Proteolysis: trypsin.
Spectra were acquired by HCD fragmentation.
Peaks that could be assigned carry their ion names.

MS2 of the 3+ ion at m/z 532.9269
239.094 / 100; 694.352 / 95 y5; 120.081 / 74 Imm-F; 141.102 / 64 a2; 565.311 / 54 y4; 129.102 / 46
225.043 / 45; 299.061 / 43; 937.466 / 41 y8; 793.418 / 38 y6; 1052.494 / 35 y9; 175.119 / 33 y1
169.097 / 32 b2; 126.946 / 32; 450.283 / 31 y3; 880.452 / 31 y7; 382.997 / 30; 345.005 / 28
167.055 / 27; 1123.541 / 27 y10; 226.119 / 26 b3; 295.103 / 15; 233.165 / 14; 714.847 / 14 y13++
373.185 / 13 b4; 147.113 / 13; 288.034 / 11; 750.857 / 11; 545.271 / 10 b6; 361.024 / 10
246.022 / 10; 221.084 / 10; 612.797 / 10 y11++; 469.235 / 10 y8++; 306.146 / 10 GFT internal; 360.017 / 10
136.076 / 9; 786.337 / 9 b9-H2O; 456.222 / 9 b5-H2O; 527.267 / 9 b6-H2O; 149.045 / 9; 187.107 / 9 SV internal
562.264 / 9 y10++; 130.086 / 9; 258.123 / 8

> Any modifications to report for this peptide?
No, there is none to report.

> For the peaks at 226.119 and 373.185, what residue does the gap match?
The spacing comes out at 147.066. That corresponds to phenylalanine (F), residue mass 147.068.

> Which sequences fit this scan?
PAGFTADGSVEDFKR, 99%

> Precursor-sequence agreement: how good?
The calculated value is m/z 532.9266, and the resulting error is +0.6 ppm.